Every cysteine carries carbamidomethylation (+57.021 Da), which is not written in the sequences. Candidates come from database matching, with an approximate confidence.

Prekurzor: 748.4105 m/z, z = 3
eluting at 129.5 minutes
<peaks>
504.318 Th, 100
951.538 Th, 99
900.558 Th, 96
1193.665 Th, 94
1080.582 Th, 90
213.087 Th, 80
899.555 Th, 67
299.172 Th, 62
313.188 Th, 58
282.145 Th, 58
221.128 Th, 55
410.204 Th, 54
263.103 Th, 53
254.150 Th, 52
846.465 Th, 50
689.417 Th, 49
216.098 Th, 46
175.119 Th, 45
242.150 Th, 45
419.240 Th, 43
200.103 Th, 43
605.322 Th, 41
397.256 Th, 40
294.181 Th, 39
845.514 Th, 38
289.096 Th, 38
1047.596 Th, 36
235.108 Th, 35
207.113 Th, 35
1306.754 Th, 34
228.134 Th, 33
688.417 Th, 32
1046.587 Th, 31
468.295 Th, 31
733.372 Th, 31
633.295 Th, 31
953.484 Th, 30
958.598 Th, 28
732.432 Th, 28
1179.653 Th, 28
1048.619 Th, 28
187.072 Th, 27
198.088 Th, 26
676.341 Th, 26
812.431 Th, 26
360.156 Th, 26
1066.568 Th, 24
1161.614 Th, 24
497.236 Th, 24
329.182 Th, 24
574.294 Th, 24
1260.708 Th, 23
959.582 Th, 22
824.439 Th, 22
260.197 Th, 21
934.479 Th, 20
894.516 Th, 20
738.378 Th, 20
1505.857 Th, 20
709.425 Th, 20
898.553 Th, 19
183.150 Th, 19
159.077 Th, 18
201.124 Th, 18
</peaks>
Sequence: (pyro)-QGLQSQIAQILEGGQQLAHLK
Posterior probability: 0.99
Error: +1.2 ppm
Explained intensity: 32%
Backbone bonds with an ion: 12 of 20
From protein: Nestin (Nes, Q6P5H2)
Protein positions: 273-293
Organism: Mus musculus
Neutral mass: 2242.210 Da
Order not fixed by the main ion series: Q1-L3, Q6-I7, A8-Q9, G14-L17, L20-K21
Ion assignments: 260.20 (y2), 397.26 (y3), 468.30 (y4), 894.52 (y8), 951.54 (y9), 1080.58 (y10), 1193.67 (y11), 1306.75 (y12), 1505.86 (y14), 282.15 (b3), 410.20 (b4), 497.24 (b5), 738.38 (b7), 254.15 (a3), 299.17 (int. GLQ), 313.19 (int. QIA), 329.18 (int. LQS)

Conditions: This one is from Mus musculus. Recorded for this sample: genotype: wild type. Enzyme used for proteolysis: trypsin. Fragment ions were generated by HCD.